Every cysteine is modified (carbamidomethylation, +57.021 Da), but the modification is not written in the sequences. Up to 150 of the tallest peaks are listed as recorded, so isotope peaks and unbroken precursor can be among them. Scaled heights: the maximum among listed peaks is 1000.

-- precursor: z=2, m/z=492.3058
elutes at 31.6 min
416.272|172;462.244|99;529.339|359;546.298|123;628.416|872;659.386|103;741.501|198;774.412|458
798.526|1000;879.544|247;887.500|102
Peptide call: NAGIVLLQR
Assignment confidence: very strong, 99%
Alternatives: none
PTMs: none
Chemical formula: C43H78N14O12
Error: +4.8 ppm
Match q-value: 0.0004
Observed mass: 982.597 Da
Interpreted peaks:
798.526  y7
628.416  y5
529.339  y4
741.501  y6

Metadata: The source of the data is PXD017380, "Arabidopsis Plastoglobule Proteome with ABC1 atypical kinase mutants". Taxonomy: Arabidopsis thaliana. Sample details: strain: Col-0; time: 2.5 weeks growth; medium: soil, 16 hour photoperiod. Proteolysis was carried out with trypsin. The peptides were measured on Q Exactive.